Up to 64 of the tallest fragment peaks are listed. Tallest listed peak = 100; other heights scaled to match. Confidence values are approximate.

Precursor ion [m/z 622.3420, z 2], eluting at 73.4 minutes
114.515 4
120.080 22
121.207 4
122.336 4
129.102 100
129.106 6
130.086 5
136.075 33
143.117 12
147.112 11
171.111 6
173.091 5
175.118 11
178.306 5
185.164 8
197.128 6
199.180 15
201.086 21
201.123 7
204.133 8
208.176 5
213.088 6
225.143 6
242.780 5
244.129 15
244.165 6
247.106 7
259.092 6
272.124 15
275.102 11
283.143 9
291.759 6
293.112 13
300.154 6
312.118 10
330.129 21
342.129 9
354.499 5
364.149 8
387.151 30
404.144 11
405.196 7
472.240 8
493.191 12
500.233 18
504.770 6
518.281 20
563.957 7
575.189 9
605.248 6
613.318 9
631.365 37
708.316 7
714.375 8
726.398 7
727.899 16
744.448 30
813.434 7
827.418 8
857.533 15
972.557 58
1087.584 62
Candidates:
1. [+57.0215]-VDDLLIIEEK: 80%
2. anything else: 20%
Measured neutral mass: 1242.669 Da
Peak identities: 147.112 y1, 405.196 y3, 518.281 y4, 631.365 y5, 744.448 y6, 857.533 y7, 972.557 y8, 1087.584 y9, 272.124 b2, 387.151 b3, 500.233 b4, 613.318 b5, 726.398 b6, 130.086 y1-17, 129.102 a1, 244.129 a2, 472.240 a4, 259.092 int. EE

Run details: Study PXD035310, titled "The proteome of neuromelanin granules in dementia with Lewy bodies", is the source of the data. Species: Homo sapiens. Protein digestion was performed with trypsin. Which instrument and fragmentation? Orbitrap Fusion Lumos and HCD.